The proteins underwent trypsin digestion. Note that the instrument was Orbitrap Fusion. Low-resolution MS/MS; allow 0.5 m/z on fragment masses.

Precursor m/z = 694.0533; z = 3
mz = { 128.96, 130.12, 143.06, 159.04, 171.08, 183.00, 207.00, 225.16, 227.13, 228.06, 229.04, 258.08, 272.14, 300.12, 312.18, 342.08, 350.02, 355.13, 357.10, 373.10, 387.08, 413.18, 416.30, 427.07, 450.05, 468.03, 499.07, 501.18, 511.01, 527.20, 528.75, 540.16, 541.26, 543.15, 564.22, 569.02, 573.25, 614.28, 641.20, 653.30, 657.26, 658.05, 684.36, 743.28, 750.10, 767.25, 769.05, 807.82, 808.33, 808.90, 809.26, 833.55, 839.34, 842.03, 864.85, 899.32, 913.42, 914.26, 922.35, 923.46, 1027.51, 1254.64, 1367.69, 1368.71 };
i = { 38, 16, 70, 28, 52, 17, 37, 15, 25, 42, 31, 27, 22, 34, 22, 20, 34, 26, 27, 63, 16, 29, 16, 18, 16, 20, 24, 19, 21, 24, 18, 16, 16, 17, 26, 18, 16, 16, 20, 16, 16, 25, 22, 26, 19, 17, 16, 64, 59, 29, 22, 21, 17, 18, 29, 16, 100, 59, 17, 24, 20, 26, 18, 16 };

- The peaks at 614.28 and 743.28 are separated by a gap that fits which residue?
  Peak-to-peak difference 129.00; matches glutamate (E), residue mass 129.04.

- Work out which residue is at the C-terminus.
  K, lysine.

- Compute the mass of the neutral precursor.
  Evaluating 3 × (m/z − 1.00728) gives 2079.138 Da.

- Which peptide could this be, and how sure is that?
  1. AVVQEWLNNIGLELKPEK (confident)

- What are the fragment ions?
  128.96 y1-H2O, 143.06 a2, 159.04 Imm-W, 171.08 b2, 258.08 y2-H2O, 355.13 y3-H2O, 373.10 y3, 501.18 y4, 527.20 b5, 614.28 y5, 684.36 y12++, 743.28 y6, 808.33 b7-H2O, 842.03 y14++, 913.42 y8, 914.26 y8 isotope, 922.35 b8-H2O, 923.46 b8-NH3, 1254.64 y11, 1367.69 y12, 1368.71 y12 isotope

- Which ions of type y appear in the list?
  y3, y4, y5, y6, y8, y11, y12 and y14.

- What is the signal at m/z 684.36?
  What appears at m/z 684.36 is y12++, namely the last 12 residues (LNNIGLELKPEK), charge 2+.

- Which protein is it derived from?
  RNA-directed DNA polymerase (Tery_0426, Q119D8), residues 321 to 338.